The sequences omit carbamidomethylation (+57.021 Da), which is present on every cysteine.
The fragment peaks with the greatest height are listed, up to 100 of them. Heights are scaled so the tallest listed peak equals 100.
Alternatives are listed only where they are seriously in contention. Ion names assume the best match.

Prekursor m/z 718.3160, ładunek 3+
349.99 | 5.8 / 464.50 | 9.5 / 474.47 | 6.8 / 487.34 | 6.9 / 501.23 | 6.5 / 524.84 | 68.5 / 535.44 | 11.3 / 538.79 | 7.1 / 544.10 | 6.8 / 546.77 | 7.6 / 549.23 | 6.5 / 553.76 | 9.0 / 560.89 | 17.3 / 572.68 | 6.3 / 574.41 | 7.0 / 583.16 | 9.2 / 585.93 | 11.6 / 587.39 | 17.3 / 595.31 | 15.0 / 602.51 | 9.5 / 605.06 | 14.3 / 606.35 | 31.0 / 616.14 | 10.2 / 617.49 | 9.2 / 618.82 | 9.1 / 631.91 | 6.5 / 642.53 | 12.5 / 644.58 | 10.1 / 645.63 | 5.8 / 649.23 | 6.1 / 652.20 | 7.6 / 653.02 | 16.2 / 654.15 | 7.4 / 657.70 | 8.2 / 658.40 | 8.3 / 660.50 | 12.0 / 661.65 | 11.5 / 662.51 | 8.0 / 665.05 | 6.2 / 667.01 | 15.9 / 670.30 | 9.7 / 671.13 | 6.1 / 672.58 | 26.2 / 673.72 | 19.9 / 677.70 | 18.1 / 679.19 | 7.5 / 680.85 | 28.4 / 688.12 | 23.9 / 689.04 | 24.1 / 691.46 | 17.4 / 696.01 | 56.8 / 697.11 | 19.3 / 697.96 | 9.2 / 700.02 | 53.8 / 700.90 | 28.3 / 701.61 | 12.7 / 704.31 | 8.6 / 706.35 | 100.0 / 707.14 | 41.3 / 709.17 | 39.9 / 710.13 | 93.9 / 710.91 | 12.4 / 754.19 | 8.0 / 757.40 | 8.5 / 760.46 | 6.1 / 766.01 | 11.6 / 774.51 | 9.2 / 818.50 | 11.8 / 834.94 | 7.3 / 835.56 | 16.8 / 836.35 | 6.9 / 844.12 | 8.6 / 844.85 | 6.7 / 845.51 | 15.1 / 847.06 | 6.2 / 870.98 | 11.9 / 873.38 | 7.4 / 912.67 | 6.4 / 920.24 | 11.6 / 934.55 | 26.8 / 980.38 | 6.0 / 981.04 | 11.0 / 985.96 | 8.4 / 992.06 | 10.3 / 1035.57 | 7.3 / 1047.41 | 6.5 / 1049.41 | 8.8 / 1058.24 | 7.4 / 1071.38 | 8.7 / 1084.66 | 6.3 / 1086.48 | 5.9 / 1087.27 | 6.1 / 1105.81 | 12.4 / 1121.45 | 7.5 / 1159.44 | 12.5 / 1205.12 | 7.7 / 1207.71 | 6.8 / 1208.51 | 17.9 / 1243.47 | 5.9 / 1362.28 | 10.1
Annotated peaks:
* 535.44 = y5
* 606.35 = y6
* 524.84 = y11(2+)
* 617.49 = y13(2+)
* 667.01 = y14(2+)
* 920.24 = b8
* 710.13 = b13(2+)
* 845.51 = b17(2+)
* 981.04 = b20-H2O(2+)
* 549.23 = a5
Match: AFNEDDEVNAPCGGAAASTTR
Match confidence: good
Other contenders: nothing close
Mods: only the fixed ones | Monoisotopic mass: 2151.9127 Da | Error: +6.2 ppm | Backbone bonds with an ion: 7 of 20 | Organism: Serendipita vermifera

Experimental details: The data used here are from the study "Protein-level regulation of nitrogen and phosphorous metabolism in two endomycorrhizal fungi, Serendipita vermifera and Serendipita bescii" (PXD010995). The sample was sourced from Serendipita vermifera MAFF 305830. Cleaved with trypsin. Fragment tolerance: 0.5 m/z.